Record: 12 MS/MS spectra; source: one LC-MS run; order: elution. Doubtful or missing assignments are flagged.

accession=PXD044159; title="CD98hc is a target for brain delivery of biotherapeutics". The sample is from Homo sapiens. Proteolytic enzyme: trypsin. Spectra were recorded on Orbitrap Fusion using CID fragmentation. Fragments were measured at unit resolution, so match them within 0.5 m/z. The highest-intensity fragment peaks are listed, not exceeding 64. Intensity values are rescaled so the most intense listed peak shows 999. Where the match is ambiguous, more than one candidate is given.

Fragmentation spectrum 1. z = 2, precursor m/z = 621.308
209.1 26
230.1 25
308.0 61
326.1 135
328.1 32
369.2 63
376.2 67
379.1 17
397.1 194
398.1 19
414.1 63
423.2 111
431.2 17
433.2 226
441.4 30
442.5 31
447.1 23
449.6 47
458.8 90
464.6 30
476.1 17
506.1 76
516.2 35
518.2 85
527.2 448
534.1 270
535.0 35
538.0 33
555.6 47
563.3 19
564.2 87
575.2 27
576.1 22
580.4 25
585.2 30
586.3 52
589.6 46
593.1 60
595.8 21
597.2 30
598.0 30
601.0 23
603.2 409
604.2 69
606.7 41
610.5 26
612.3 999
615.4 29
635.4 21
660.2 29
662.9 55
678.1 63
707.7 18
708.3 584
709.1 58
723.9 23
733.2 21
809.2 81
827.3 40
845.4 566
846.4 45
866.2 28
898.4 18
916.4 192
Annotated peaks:
m/z 308.0: b3-H2O
m/z 326.1: b3
m/z 369.2: a4
m/z 376.2: y1
m/z 379.1: b4-H2O
m/z 397.1: b4
m/z 398.1: b4 iso1
m/z 423.2: y6(2+)
m/z 433.2: y2
m/z 458.8: y7(2+)
m/z 516.2: b5-H2O
m/z 518.2: y8-H2O(2+)
m/z 527.2: y8(2+)
m/z 534.1: b5
m/z 535.0: b5 iso1
m/z 564.2: y3
m/z 603.2: b6-H2O or y4-H2O
m/z 612.3: parent-H2O(2+)
m/z 660.2: b7-H2O
m/z 678.1: b7
m/z 708.3: y5
m/z 809.2: b8
m/z 827.3: y6-H2O
m/z 845.4: y6
m/z 846.4: y6 iso1
m/z 866.2: b9
m/z 898.4: y7-H2O
m/z 916.4: y7
Proposed peptide: MGHAHSGMGK[+229.1629]
Certainty: near certain
Bonds covered: 7 of 9
Order taken from the database: M1-G2, S6-G7

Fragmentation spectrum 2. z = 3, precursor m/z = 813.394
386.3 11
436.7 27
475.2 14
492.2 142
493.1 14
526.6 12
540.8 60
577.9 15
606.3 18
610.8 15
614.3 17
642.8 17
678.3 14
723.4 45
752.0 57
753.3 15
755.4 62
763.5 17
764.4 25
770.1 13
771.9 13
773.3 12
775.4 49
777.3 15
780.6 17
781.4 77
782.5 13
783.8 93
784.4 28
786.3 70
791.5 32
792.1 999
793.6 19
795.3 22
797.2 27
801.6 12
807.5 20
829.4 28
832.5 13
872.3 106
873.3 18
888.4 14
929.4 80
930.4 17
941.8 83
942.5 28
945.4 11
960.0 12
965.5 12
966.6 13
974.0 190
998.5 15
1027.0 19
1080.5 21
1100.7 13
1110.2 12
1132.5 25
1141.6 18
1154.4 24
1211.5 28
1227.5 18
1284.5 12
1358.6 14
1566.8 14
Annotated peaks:
m/z 436.7: y8(2+)
m/z 492.2: y4
m/z 493.1: y4 iso1
m/z 540.8: b9(2+)
m/z 755.4: b13(2+)
m/z 775.4: y7
m/z 781.4: b6
m/z 782.5: b6 iso1
m/z 783.8: b14(2+)
m/z 807.5: parent-H2O(3+)
m/z 829.4: y16(2+)
m/z 872.3: y8
m/z 873.3: y8 iso1
m/z 929.4: y9
m/z 930.4: y9 iso1
m/z 941.8: y19(2+)
m/z 974.0: b18(2+)
m/z 1080.5: b9
m/z 1132.5: b21(2+)
m/z 1154.4: y11
m/z 1211.5: y12
m/z 1284.5: b11
m/z 1358.6: y13
Proposed peptide: [+229.1629]-RGP[+15.9949]PGAP[+15.9949]GEM[+15.9949]GPQGPPGEP[+15.9949]GFR
Certainty: long shot
Could also be: [+229.1629]-RGPP[+15.9949]GAP[+15.9949]GEM[+15.9949]GPQGPPGEP[+15.9949]GFR (long shot)

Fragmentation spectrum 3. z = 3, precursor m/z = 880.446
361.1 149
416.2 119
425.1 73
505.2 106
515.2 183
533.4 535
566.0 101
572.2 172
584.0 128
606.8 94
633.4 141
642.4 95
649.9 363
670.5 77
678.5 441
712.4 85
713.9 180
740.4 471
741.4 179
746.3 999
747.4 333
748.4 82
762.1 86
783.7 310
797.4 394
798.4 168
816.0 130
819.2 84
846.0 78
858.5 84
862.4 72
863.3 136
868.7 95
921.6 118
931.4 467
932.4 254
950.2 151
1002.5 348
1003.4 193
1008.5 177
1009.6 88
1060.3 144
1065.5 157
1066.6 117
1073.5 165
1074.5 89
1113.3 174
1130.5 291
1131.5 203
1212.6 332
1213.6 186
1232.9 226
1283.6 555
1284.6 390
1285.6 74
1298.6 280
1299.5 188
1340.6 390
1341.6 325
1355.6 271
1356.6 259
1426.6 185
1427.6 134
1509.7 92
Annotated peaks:
m/z 416.2: a2
m/z 515.2: b3
m/z 633.4: b11-H2O(2+)
m/z 642.4: b11(2+)
m/z 678.5: y12(2+)
m/z 816.0: y15(2+)
m/z 819.2: b14(2+)
m/z 1002.5: y9
m/z 1003.4: y9 iso1
m/z 1008.5: b8
m/z 1009.6: b8 iso1
m/z 1232.9: b22(2+)
m/z 1283.6: b11
m/z 1284.6: b11 iso1
m/z 1355.6: y12
m/z 1356.6: y12 iso1
Proposed peptide: [+229.1629]-TLAHSPATSSTHSEEGAEAIRTR as its M+1 isotope
Certainty: long shot

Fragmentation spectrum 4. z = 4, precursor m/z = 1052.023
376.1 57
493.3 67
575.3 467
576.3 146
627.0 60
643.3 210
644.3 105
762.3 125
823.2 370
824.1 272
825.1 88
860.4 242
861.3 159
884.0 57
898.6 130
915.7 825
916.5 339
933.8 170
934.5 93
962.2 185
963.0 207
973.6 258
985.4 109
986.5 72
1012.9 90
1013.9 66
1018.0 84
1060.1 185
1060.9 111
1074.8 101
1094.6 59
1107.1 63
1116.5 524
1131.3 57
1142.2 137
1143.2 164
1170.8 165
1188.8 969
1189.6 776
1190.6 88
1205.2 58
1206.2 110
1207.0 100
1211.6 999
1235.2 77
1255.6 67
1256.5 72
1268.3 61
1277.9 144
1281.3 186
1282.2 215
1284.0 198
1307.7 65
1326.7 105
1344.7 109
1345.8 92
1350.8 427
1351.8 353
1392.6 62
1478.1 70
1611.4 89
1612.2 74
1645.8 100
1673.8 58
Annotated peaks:
m/z 376.1: y1
m/z 493.3: b8(2+)
m/z 575.3: y4
m/z 576.3: y4 iso1
m/z 627.0: b11(2+)
m/z 643.3: b5
m/z 644.3: b5 iso1
m/z 823.2: y13(2+)
m/z 860.4: y7
m/z 861.3: y7 iso1
m/z 915.7: y15(2+)
m/z 933.8: b18(2+)
m/z 962.2: b19(2+)
m/z 985.4: b8
m/z 986.5: b8 iso1
m/z 1131.3: b23(2+)
m/z 1142.2: y20(2+)
m/z 1170.8: y21(2+)
m/z 1188.8: b24(2+)
m/z 1206.2: y22(2+)
m/z 1281.3: b26(2+)
Proposed peptide: [+229.1629]-GAP[+15.9949]GDRGEP[+15.9949]GPP[+15.9949]GPAGFAGPP[+15.9949]GADGQP[+15.9949]GAK[+229.1629]GEP[+15.9949]GDAGAK[+229.1629]
Certainty: long shot

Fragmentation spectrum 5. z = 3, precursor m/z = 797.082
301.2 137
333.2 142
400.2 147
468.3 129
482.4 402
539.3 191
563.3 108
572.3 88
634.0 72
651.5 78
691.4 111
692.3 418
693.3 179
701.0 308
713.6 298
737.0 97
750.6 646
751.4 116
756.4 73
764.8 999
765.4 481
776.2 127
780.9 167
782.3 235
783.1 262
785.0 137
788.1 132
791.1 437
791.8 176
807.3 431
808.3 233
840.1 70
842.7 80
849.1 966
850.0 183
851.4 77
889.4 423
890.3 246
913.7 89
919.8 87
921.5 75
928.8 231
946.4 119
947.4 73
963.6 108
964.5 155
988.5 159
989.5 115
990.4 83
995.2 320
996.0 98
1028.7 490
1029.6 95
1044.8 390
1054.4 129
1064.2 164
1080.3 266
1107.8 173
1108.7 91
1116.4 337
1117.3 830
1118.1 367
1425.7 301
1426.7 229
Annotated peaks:
m/z 301.2: b1
m/z 333.2: y3
m/z 400.2: b2
m/z 482.4: b6(2+)
m/z 563.3: b3
m/z 651.5: b10(2+)
m/z 691.4: y7
m/z 692.3: b4
m/z 693.3: b4 iso1
m/z 701.0: b11(2+)
m/z 713.6: y15(2+)
m/z 750.6: b12(2+)
m/z 791.8: y16(2+)
m/z 807.3: b5
m/z 808.3: b5 iso1
m/z 849.1: y17(2+)
m/z 889.4: y9
m/z 890.3: y9 iso1
m/z 913.7: y18(2+)
m/z 928.8: b16(2+)
m/z 946.4: b6-NH3
m/z 947.4: b6-NH3 iso1
m/z 988.5: y10
m/z 989.5: y10 iso1
m/z 995.2: y19(2+)
m/z 1028.7: b18(2+)
m/z 1044.8: y20(2+)
m/z 1064.2: b19(2+)
m/z 1107.8: b20(2+)
m/z 1425.7: y15
m/z 1426.7: y15 iso1
Proposed peptide: [+229.1629]-AVYEDRPPGSVVPTSAAEASR as its M+1 isotope
Certainty: very likely
Bonds covered: 14 of 20
Order taken from the database: P7-S10, P13-T14, S15-A16, A17-E18

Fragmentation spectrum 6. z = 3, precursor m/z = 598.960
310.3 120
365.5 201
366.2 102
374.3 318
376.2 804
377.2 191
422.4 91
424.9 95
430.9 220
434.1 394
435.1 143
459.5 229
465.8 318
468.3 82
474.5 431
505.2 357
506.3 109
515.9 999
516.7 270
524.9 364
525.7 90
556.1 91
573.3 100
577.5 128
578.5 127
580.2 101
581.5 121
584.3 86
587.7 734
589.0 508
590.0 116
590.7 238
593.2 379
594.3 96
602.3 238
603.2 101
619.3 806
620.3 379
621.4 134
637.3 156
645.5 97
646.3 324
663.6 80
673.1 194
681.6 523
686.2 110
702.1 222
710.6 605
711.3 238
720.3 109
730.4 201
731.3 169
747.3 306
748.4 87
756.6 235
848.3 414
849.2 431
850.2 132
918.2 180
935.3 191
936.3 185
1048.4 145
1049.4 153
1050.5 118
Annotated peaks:
m/z 310.3: y3(2+)
m/z 374.3: y4(2+)
m/z 376.2: y1
m/z 377.2: y1 iso1
m/z 424.9: b7(2+)
m/z 430.9: y5(2+)
m/z 434.1: b3
m/z 435.1: b3 iso1
m/z 468.3: b8(2+)
m/z 474.5: y6(2+)
m/z 505.2: y2
m/z 506.3: y2 iso1
m/z 524.9: b9(2+)
m/z 556.1: y7(2+)
m/z 584.3: y8(2+)
m/z 589.0: b10(2+)
m/z 593.2: parent-H2O(3+)
m/z 602.3: y3-NH3
m/z 603.2: y3-NH3 iso1
m/z 619.3: y3
m/z 620.3: y3 iso1
m/z 681.6: y10(2+)
m/z 710.6: b12(2+)
m/z 730.4: y4-NH3
m/z 747.3: y4
m/z 748.4: y4 iso1
m/z 848.3: b7
m/z 935.3: b8
m/z 1048.4: b9
Proposed peptide: C[+57.0215]IC[+57.0215]PPGYSLQNEK[+229.1629]
Certainty: near certain
Bonds covered: 9 of 12
Order taken from the database: C1-C3

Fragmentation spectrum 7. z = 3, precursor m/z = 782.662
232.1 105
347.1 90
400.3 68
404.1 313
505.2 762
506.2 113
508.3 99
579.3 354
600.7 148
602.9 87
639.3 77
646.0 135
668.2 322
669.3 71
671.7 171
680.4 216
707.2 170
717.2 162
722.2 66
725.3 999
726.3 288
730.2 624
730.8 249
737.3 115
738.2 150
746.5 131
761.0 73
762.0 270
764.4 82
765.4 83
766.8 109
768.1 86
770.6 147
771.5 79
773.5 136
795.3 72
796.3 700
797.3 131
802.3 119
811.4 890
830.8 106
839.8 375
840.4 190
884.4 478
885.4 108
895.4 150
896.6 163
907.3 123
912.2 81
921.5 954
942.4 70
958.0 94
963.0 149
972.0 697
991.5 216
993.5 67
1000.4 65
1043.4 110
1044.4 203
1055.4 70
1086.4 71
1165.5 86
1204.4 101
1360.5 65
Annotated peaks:
m/z 232.1: y2
m/z 347.1: y3
m/z 404.1: y4
m/z 505.2: y5
m/z 506.2: y5 iso1
m/z 508.3: b2
m/z 579.3: b3
m/z 602.9: b8(2+)
m/z 668.2: y6
m/z 669.3: y6 iso1
m/z 680.4: b4
m/z 707.2: y7-H2O
m/z 717.2: b10-H2O(2+)
m/z 725.3: y7
m/z 737.3: b5
m/z 766.8: b11-H2O(2+)
m/z 796.3: y8
m/z 797.3: y8 iso1
m/z 802.3: b12-H2O(2+)
m/z 811.4: b12(2+)
m/z 830.8: b13-H2O(2+)
m/z 839.8: b13(2+)
m/z 884.4: b6 or y16(2+)
m/z 895.4: y9
m/z 921.5: b14(2+)
m/z 963.0: b15-H2O(2+)
m/z 972.0: b15(2+)
m/z 991.5: b16-H2O(2+)
m/z 1000.4: b16(2+)
m/z 1044.4: b7
m/z 1055.4: y10
m/z 1086.4: b18(2+)
m/z 1204.4: b8
Proposed peptide: [+229.1629]-DYATGFC[+57.0215]C[+57.0215]SC[+57.0215]VAGYTGN[+0.9840]GR
Certainty: very likely
Bonds covered: 16 of 18
Order taken from the database: D1-Y2, F6-C7

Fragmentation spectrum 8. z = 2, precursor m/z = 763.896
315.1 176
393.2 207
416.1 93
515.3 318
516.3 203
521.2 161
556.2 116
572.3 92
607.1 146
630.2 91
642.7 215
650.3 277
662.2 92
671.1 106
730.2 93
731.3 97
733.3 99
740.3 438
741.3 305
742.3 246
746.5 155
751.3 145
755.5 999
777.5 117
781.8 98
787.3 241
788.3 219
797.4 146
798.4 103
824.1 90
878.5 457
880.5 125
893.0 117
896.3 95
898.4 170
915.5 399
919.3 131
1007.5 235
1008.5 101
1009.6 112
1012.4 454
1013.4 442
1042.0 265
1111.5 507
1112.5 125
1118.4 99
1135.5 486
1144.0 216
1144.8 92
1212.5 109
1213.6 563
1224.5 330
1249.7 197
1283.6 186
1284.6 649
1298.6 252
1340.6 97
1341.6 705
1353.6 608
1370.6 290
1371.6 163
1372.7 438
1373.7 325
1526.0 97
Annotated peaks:
m/z 315.1: y4
m/z 416.1: b2
m/z 515.3: b3
m/z 572.3: b4
m/z 730.2: y8
m/z 740.3: b6
m/z 787.3: y9
m/z 797.4: b7
m/z 1012.4: y12
m/z 1111.5: y13
m/z 1112.5: y13 iso1
m/z 1212.5: b11
m/z 1283.6: b12
m/z 1340.6: b13
Proposed peptide: [+229.1629]-GEVGPAGPNGFAGPA
Certainty: near certain
Bonds covered: 8 of 14
Cleavage: one end was not made by the enzyme
Order taken from the database: G1-E2, P5-A6, P8-F11, P14-A15

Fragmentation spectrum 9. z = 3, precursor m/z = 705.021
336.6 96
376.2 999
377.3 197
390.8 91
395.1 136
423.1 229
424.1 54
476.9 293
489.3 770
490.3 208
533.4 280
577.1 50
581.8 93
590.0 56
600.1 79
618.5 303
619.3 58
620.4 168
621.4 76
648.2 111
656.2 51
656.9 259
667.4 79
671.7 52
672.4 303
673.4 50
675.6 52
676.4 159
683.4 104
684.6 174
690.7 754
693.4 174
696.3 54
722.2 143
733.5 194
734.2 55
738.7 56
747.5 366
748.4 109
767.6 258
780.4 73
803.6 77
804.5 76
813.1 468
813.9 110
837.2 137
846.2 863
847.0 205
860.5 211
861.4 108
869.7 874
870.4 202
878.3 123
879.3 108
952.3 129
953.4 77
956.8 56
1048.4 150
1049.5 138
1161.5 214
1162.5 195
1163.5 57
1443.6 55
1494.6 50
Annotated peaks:
m/z 376.2: y1
m/z 377.3: y1 iso1
m/z 390.8: y4(2+)
m/z 395.1: a4
m/z 423.1: b4
m/z 424.1: b4 iso1
m/z 476.9: y6(2+)
m/z 489.3: y2
m/z 490.3: y2 iso1
m/z 533.4: y7(2+)
m/z 590.0: y8(2+)
m/z 618.5: y9(2+)
m/z 620.4: y3
m/z 621.4: y3 iso1
m/z 648.2: b6
m/z 667.4: b13(2+)
m/z 733.5: y11(2+)
m/z 747.5: b14(2+)
m/z 780.4: y4
m/z 813.1: b15(2+)
m/z 846.2: y13(2+)
m/z 860.5: b16-H2O(2+)
m/z 869.7: b16(2+)
m/z 878.3: b8
m/z 952.3: y6
m/z 953.4: y6 iso1
m/z 1048.4: b10
m/z 1161.5: b11
m/z 1162.5: b11 iso1
Proposed peptide: TTGYPQTEGLLGDC[+57.0215]MLK[+229.1629]
Certainty: near certain
Bonds covered: 10 of 16
Order taken from the database: T1-Y4, P5-Q6, T7-E8, G12-D13

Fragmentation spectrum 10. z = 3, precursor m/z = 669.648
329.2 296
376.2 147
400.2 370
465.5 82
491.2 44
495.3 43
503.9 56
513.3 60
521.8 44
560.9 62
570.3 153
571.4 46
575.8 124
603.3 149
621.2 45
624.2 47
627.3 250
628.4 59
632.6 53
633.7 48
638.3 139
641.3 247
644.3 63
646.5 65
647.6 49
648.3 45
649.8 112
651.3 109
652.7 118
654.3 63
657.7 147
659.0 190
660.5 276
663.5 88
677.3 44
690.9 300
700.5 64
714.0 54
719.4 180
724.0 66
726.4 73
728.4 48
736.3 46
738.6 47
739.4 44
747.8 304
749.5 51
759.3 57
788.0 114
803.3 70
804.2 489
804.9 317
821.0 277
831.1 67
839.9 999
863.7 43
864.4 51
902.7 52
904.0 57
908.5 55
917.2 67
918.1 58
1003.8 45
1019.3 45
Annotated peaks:
m/z 329.2: y3
m/z 400.2: y4
m/z 513.3: y5
m/z 570.3: y6
m/z 571.4: y6 iso1
m/z 575.8: b8(2+)
m/z 627.3: y7
m/z 628.4: y7 iso1
m/z 641.3: b9(2+) or b3-H2O
m/z 663.5: parent-H2O(3+)
m/z 690.9: b10(2+)
m/z 719.4: b11(2+)
m/z 726.4: y8
m/z 747.8: b12(2+)
m/z 804.2: b13(2+)
m/z 839.9: b14(2+)
m/z 1019.3: b7
Proposed peptide: [+229.1629]-SY[+79.9663]VSSGEMMVGGLAPGR
Certainty: likely
Could also be: [+229.1629]-S[+79.9663]YVSSGEMMVGGLAPGR (long shot); [+229.1629]-SYVS[+79.9663]SGEMMVGGLAPGR (long shot); [+229.1629]-SYVSS[+79.9663]GEMMVGGLAPGR (long shot)

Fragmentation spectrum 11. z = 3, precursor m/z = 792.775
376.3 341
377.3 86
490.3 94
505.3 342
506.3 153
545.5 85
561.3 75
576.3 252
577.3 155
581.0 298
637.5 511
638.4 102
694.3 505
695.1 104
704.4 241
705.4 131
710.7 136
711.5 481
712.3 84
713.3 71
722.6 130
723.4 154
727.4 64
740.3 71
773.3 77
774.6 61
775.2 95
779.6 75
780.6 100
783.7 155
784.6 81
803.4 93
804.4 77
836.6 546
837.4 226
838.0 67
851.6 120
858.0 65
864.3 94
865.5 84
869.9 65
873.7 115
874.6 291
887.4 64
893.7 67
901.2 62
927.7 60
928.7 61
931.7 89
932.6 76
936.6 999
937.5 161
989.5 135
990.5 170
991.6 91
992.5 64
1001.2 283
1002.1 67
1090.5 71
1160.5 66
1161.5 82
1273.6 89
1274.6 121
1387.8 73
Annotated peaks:
m/z 376.3: y1
m/z 377.3: y1 iso1
m/z 505.3: y2
m/z 506.3: y2 iso1
m/z 576.3: y3
m/z 637.5: b10(2+)
m/z 694.3: b11(2+)
m/z 704.4: y4
m/z 705.4: y4 iso1
m/z 723.4: b12(2+)
m/z 803.4: y5
m/z 836.6: b14(2+)
m/z 901.2: b15(2+)
m/z 936.6: b16(2+)
m/z 989.5: y7
m/z 1001.2: b17(2+)
m/z 1090.5: b8
m/z 1161.5: b9
m/z 1274.6: b10
m/z 1387.8: b11
Proposed peptide: [+229.1629]-STIN[+0.9840]ESDIAILGEVQAEK[+229.1629]
Certainty: likely

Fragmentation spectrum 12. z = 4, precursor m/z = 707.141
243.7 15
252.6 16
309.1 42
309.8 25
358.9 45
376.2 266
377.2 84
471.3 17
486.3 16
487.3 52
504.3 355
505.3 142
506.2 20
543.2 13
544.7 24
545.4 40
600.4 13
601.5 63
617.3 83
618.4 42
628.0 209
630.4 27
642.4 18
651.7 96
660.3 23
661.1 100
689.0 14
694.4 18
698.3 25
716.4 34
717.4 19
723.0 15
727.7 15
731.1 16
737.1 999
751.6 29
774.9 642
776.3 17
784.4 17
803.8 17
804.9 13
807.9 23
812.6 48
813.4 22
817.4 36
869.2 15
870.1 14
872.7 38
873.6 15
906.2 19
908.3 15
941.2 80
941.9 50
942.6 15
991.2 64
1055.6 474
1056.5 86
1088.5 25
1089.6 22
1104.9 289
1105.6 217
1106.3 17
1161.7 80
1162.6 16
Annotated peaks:
m/z 309.1: y3(2+)
m/z 376.2: y1
m/z 377.2: y1 iso1
m/z 487.3: y2-NH3
m/z 504.3: y2
m/z 505.3: y2 iso1
m/z 617.3: y3
m/z 618.4: y3 iso1
m/z 716.4: y4
m/z 717.4: y4 iso1
m/z 751.6: b12(2+)
m/z 774.9: y11-H2O(2+)
m/z 807.9: b13(2+)
m/z 812.6: y12(2+)
m/z 872.7: b14(2+)
m/z 941.2: b15(2+)
m/z 1088.5: b8
m/z 1104.9: b18(2+)
Proposed peptide: [+229.1629]-EAIVTSEELGQDLEHVEVLQK[+229.1629] as its M+1 isotope
Certainty: toss-up
Could also be: [+229.1629]-EAIVTSEELGQ[+0.9840]DLEHVEVLQK[+229.1629] (long shot)